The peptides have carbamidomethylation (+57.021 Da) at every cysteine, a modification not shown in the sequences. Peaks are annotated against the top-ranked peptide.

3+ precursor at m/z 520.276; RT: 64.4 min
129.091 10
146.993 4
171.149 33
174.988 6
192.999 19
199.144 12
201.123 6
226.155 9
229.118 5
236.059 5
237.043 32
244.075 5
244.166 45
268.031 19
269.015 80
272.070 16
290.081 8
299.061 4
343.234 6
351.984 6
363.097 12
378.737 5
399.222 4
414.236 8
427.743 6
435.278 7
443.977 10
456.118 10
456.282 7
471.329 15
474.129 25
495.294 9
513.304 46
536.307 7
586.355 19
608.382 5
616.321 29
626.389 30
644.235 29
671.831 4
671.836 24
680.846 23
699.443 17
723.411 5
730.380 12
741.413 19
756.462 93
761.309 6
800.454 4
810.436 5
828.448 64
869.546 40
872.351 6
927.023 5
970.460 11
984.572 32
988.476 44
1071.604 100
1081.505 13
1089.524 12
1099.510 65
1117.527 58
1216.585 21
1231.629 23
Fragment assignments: a2 = 171.149, b2 = 199.144, int VQ[+0.9840]-CO = 201.123, y2-H2O = 226.155, int VQ[+0.9840] = 229.118, y2 = 244.166, int Q[+0.9840]C = 290.081, y3 = 343.234, int CSD = 363.097, y7²⁺ = 378.737, int DLGL = 399.222, int GLDK = 414.236, y8²⁺ = 435.278, int LDKV = 456.282, y4 = 471.329, y10²⁺ = 536.307, y5 = 586.355, y11²⁺ = 616.321, y12-H2O²⁺ = 671.836, y12²⁺ = 680.846, y6 = 699.443, y13²⁺ = 730.380, y7 = 756.462, y8 = 869.546, y9 = 984.572, y10 = 1071.604, b11 = 1216.585, y11 = 1231.629
Best hit: VVQ[+0.9840]CSDLGLDKVPK (firm, 99%)
PTMs: deamidation on Q3
Chemical formula: C67H115N17O23S
Explained intensity: 47%
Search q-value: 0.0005
Species: Homo sapiens
Observed mass: 1557.806 Da

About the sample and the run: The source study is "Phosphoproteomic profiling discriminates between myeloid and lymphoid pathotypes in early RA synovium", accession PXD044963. The sample was prepared from Homo sapiens. Sample conditions: material: synovial tissue biopsy; clinical group: rheumatoid arthritis, myeloid pathotype; treatment: none (treatment-naive); extract: total proteome. Digested with trypsin. Run on Q Exactive.